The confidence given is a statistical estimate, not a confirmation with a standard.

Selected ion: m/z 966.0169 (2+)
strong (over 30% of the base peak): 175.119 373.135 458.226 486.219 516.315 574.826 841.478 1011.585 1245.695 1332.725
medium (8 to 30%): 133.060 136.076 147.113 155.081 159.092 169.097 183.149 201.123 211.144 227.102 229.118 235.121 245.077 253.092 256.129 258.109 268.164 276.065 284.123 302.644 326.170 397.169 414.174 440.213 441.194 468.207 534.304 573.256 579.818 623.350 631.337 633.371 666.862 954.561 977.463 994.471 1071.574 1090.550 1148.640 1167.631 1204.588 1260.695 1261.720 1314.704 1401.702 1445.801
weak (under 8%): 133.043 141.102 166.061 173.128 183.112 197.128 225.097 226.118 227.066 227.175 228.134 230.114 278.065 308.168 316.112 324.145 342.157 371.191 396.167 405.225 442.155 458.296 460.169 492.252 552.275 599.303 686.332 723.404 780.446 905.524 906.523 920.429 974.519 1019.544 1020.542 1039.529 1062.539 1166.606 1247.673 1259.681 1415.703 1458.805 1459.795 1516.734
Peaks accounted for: y1 +R (175.119) | y4 +LLD (516.315) | y5 +D (631.337) | y7 +PL (841.478) | y8 +L (954.561) | y9 +G (1011.585) | y10 +H (1148.640) | y10++ (574.826) | y11 +P (1245.695) | y11++ (623.350) | y12 +S (1332.725) | y12++ (666.862) | y13 +I (1445.801) | y13++ (723.404) | b3 +GAE (258.109) | b4 +D (373.135) | b5 +I (486.219) | b6 +I (599.303) | b7 +S (686.332) | b10 +PHG (977.463) | b11 +L (1090.550) | b14 +PLD (1415.703) | y12-H2O (1314.704) | b5-H2O (468.207) | a3 (230.114) | a5 (458.226) | int. IS-CO (173.128) | int. IS-H2O (183.112) | int. LP-CO (183.149) | int. IS (201.123) | int. LP (211.144) | int. ED-H2O (227.066) | int. II (227.175) | int. DI (229.118) | int. PH (235.121) | int. ED (245.077) | int. GLP (268.164) | int. AED (316.112) | int. PLD (326.170) | int. PHGL (405.225)
Suggested sequence: GAEDIISPHGLPLDLLDR
Confidence in the match: 99%
Formula: C85H139N23O28; Theoretical neutral mass: 1930.0160 Da; Precursor error: +1.7 ppm; Protein match: RuvB-like helicase (EmuJ_000851100, A0A068YF01); Position in protein: 340-357; Taxon: Echinococcus multilocularis

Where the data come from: Source organism: Echinococcus multilocularis. Sample conditions: material: metacestode vesicle tissue; method: nanoLC C18, Q Exactive, data-dependent label-free. The proteins had been digested by trypsin. Fragmentation | HCD.